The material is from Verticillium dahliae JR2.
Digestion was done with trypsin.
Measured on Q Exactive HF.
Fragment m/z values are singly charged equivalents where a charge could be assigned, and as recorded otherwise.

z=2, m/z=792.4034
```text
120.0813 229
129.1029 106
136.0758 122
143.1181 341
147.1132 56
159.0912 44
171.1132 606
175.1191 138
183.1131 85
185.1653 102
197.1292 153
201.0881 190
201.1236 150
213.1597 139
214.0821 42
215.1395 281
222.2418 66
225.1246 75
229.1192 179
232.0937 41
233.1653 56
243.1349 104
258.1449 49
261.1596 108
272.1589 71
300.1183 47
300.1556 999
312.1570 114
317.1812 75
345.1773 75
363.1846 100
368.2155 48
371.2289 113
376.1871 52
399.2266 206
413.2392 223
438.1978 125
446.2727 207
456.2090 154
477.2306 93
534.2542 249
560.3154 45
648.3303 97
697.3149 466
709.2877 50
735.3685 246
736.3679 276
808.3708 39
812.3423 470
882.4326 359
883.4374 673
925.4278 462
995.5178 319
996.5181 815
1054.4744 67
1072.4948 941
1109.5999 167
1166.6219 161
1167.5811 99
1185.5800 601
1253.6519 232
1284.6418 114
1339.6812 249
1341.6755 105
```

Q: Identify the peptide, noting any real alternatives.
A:
#1 VAEVLFIDYGNSEK, confident

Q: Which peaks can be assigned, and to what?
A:
147.1132: y1
363.1846: y3
477.2306: y4
534.2542: y5
697.3149: y6
812.3423: y7
925.4278: y8
1072.4948: y9
1185.5800: y10
1284.6418: y11
171.1132: b2
300.1556: b3
399.2266: b4
129.1029: y1-H2O
258.1449: y2-H2O
345.1773: y3-H2O
143.1181: a2
272.1589: a3
371.2289: a4
185.1653: int. VL-CO
201.0881: int. AE
201.1236: int. EV-CO
213.1597: int. VL
229.1192: int. EV
233.1653: int. LF-CO
261.1596: int. LF
376.1871: int. FID
413.2392: int. AEVL
120.0813: Imm-F
136.0758: Imm-Y

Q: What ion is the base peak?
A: m/z: 300.1556 | Ion: b3 | Description: the first 3 residues (VAE), charge 1+

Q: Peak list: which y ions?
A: y1, y3, y4, y5, y6, y7, y8, y9, y10 and y11.

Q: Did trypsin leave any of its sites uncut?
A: The peptide contains none.